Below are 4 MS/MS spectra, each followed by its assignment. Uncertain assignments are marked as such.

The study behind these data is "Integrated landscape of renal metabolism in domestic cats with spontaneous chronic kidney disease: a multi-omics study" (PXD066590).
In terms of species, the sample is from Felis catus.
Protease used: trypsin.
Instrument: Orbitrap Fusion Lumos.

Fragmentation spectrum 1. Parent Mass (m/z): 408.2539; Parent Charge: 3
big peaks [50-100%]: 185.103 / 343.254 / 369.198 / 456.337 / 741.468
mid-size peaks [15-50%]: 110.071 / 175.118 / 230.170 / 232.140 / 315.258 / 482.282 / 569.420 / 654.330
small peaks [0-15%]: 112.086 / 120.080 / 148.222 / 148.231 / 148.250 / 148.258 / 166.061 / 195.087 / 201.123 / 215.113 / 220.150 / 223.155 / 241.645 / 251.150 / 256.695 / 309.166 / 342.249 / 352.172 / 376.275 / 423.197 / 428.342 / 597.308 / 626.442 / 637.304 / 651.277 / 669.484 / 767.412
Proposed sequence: [TMT6plex]-LLIGDIHGR
Confidence: secure
Modifications: a TMT 6/10/11-plex tag on the N-terminus | Bond coverage: 8 of 8 | Measured neutral mass: 1221.740 Da
Peak assignments: imm. H 110.071, imm. R-NH3 112.086, y1 175.118, y3^2 185.103, int(HG) 195.087, y2-NH3 215.113, int(IH-CO) 223.155, tag ion 230.170, y2 232.140, y4^2 241.645, int(IH) 251.150, a1 315.258, b1 343.254, y3-NH3 352.172, y3 369.198, int(GDIH) 423.197, a2 428.342, b2 456.337, y4 482.282, b3 569.420, y5 597.308, b4 626.442, y6-NH3 637.304, y6 654.330, b5 741.468, y7 767.412

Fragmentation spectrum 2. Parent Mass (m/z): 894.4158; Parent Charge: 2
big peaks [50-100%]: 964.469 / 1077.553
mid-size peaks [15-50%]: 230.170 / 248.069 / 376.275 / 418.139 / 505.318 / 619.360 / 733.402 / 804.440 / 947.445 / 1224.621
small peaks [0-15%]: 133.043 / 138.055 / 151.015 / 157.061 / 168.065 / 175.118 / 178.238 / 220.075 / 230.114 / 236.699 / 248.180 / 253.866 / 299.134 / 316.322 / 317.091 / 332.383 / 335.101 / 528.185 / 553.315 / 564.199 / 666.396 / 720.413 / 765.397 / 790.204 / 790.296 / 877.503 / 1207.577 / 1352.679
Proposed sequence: C[Carbamidomethyl]SSTQFLC[Carbamidomethyl]ANNEK[TMT6plex]
Confidence: secure
Modifications: carbamidomethylation on C1, carbamidomethylation on C8 and a TMT 6/10/11-plex tag on K13 | Bond coverage: 11 of 12 | Measured neutral mass: 1786.817 Da
Peak assignments: a1 133.043, a2 220.075, int(TQ) 230.114, tag ion 230.170, b2 248.069, b3-H2O 317.091, b3 335.101, y1 376.275, b4-H2O 418.139, y2 505.318, y3 619.360, y4 733.402, y5 804.440, y6-NH3 947.445, y6 964.469, y7 1077.553, y8 1224.621, y9 1352.679

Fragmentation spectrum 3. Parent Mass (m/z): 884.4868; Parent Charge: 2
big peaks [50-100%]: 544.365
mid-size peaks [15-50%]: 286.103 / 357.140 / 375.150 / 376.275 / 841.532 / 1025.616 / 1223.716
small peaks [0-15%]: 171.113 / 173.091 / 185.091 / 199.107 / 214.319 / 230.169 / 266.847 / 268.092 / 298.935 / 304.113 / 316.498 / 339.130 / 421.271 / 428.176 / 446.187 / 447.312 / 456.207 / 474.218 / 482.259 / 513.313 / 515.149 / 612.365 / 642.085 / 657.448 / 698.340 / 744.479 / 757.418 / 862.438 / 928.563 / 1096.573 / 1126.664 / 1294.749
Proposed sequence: DSTAVAPTPSPSLPAK[TMT6plex]
Confidence: secure
Modifications: a TMT 6/10/11-plex tag on K16 | Bond coverage: 13 of 15 | Measured neutral mass: 1766.959 Da
Peak assignments: int(AV) 171.113, int(TA) 173.091, int(PS) 185.091, int(PT) 199.107, tag ion 230.169, b3-H2O 286.103, b3 304.113, b4-H2O 357.140, b4 375.150, y1 376.275, y2 447.312, b5-H2O 456.207, b5 474.218, int(PSPSL) 482.259, y8^2 513.313, y3 544.365, y10^2 612.365, y4 657.448, y5 744.479, y6 841.532, y7 928.563, y8 1025.616, y9 1126.664, y10 1223.716, y11 1294.749

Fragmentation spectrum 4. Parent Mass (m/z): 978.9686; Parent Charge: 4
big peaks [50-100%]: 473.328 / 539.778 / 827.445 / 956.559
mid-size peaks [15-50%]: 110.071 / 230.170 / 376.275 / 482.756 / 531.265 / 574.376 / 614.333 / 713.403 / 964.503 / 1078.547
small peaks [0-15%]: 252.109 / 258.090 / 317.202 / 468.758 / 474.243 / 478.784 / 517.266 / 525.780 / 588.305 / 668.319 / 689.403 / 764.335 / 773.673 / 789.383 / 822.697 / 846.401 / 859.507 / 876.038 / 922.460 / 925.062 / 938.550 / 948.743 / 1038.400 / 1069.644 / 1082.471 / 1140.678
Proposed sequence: [TMT6plex]-SPAEVNHNPC[Carbamidomethyl]LENN[Deamidated]GGC[Carbamidomethyl]THFC[Carbamidomethyl]FALPGLDTPK[TMT6plex]
Confidence: favoured
Measured neutral mass: 3911.845 Da
Peak assignments: imm. H 110.071, tag ion 230.170, int(NH) 252.109, int(PC[Carbamidomethyl]) 258.090, b1 317.202, y1 376.275, y2 473.328, b7-NH3^2 474.243, y7^2 478.784, b7^2 482.756, b8-NH3^2 531.265, b8^2 539.778, y3 574.376, b9^2 588.305, b4 614.333, b10^2 668.319, y4 689.403, b5 713.403, b19^3 773.673, b12^2 789.383, b20^3 822.697, b6 827.445, b13^2 846.401, y6 859.507, b21^3 876.038, b22^3 925.062, y7-H2O 938.550, b23^3 948.743, y7 956.559, b7 964.503, y8 1069.644, b8 1078.547, b18-H2O^2 1082.471, y9 1140.678